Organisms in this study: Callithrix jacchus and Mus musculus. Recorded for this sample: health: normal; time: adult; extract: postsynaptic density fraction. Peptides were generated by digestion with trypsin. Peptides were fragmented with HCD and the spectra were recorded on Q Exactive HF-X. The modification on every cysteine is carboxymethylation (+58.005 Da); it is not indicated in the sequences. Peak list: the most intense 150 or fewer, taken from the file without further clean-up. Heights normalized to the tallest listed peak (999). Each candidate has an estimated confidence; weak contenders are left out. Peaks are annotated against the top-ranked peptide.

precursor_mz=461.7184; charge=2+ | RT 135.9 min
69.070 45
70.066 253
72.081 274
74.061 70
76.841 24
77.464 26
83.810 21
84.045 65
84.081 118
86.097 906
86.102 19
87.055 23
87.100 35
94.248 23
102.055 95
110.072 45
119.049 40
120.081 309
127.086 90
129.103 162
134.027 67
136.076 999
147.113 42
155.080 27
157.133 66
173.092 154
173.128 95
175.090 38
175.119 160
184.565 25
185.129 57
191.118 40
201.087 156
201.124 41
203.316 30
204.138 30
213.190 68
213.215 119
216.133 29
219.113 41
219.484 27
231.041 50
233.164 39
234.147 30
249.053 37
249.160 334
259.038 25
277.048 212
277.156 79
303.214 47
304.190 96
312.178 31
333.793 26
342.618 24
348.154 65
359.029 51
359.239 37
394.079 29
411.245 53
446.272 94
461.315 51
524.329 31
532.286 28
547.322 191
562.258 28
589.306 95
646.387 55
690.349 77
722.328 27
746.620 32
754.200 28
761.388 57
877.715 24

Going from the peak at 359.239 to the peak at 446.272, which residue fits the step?
A residue mass of 87.032, that of serine (S), matches the observed gap of 87.033.

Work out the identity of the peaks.
175.12 = y(1), 359.24 = y(3), 446.27 = y(4), 547.32 = y(5), 646.39 = y(6), 277.05 = b(2), 259.04 = b(2)-H2O, 134.03 = a(1), 249.05 = a(2), 72.08 = immonium V, 74.06 = immonium T, 86.10 = immonium L/I, 87.10 = immonium L/I iso1

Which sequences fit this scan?
1. CDVTSALR (prob. 0.99)

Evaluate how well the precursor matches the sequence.
Computed m/z 461.7186, giving -0.4 ppm error.

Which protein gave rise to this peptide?
Neurofilament heavy polypeptide (Nefh, P19246, Mus musculus), residues 263 to 270.

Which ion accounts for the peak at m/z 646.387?
m/z 646.387 corresponds to y(6), i.e. the last 6 residues (VTSALR), charge 1+.

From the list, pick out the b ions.
b2.